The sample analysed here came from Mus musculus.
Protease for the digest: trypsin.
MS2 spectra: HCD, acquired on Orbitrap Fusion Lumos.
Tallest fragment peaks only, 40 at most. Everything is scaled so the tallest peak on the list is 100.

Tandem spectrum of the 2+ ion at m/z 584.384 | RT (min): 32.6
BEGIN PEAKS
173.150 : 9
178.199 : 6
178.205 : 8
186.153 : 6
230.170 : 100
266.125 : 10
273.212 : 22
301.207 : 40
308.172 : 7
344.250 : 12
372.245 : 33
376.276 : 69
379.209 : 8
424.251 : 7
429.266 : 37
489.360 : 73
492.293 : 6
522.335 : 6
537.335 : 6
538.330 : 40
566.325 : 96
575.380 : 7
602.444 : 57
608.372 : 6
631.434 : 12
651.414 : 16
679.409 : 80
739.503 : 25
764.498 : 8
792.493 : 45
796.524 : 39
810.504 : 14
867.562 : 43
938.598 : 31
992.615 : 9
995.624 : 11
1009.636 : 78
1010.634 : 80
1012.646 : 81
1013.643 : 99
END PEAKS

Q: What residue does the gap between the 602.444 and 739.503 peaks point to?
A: Difference 137.059, in line with histidine (H) (residue mass 137.059).

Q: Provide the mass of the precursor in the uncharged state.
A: In daltons, 1166.753, from (m/z − 1.00728) × 2.

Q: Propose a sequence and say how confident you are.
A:
* (tmt)-AAGHLLK(tmt)	99%

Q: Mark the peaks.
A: 230.170 is tag ion; 266.125 is internal AGH; 273.212 is a1; 301.207 is b1; 308.172 is internal GHL; 344.250 is a2; 372.245 is b2; 376.276 is y1; 379.209 is internal AGHL; 429.266 is b3; 489.360 is y2; 538.330 is a4; 566.325 is b4; 575.380 is precursor-H2O++; 602.444 is y3; 651.414 is a5; 679.409 is b5; 739.503 is y4; 764.498 is a6; 792.493 is b6; 796.524 is y5; 867.562 is y6

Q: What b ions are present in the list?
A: b1, b2, b3, b4, b5 and b6.

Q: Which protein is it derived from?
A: Methyltransferase-like 26 (Mettl26, Q9DCS2), residues 125 to 131.